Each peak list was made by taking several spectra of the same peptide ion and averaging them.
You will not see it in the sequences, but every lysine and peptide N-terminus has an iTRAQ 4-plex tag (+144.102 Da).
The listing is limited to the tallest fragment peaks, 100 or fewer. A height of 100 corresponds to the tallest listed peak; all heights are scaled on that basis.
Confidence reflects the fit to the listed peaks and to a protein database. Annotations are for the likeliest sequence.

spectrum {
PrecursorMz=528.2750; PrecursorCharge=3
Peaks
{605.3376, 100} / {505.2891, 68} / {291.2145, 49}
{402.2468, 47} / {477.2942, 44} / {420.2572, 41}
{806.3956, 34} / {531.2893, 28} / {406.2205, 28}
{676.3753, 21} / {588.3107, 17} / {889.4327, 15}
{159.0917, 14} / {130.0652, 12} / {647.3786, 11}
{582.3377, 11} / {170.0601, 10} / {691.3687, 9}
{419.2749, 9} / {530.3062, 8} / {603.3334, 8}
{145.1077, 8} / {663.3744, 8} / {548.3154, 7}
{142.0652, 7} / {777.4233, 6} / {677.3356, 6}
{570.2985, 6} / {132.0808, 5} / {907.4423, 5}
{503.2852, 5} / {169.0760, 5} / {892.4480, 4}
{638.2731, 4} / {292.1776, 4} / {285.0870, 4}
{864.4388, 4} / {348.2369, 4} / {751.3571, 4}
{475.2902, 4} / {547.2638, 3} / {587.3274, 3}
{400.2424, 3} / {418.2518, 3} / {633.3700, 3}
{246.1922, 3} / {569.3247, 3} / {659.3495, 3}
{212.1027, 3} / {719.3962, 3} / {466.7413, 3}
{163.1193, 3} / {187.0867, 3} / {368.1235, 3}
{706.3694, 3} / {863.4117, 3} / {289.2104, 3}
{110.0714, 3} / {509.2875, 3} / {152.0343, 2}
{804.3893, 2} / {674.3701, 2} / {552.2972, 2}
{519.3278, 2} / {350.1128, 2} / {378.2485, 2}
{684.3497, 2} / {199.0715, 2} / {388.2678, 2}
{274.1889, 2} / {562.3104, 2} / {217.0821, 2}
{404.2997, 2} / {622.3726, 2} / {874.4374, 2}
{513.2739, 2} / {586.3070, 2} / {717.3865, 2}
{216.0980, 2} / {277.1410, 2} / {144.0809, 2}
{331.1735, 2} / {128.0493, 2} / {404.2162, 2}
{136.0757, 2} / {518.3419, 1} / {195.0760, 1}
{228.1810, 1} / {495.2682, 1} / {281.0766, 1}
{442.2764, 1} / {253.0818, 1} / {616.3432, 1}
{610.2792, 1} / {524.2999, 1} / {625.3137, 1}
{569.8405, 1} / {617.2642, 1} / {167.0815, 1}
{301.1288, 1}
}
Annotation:
291.21: y(1) +K
420.26: y(2) +E
548.32: y(3) +Q
605.34: y(4) +G
676.38: y(5) +A
777.42: y(6) +T
892.45: y(7) +D
292.18: b(1) +F
406.22: b(2) +N
505.29: b(3) +V
691.37: b(4) +W
806.40: b(5) +D
907.44: b(6) +T
274.19: y(1)-NH3
402.25: y(2)-H2O
530.31: y(3)-H2O
531.29: y(3)-NH3
587.33: y(4)-H2O
588.31: y(4)-NH3
659.35: y(5)-NH3
874.44: y(7)-H2O
889.43: b(6)-H2O
477.29: a(3)
663.37: a(4)
199.07: internal DT-H2O
217.08: internal DT
159.09: Imm-W
145.11: cleaved tag
Peptide: FNVWDTAGQEK, confident, 99%
Mods: only the fixed ones | Formula: C66[13C]6H107N17[15N]2O21 | Monoisotopic mass: 1581.8031 Da | Backbone bonds with an ion: 10 of 10

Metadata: organism=Plasmodium falciparum. Ions fragmented via HCD.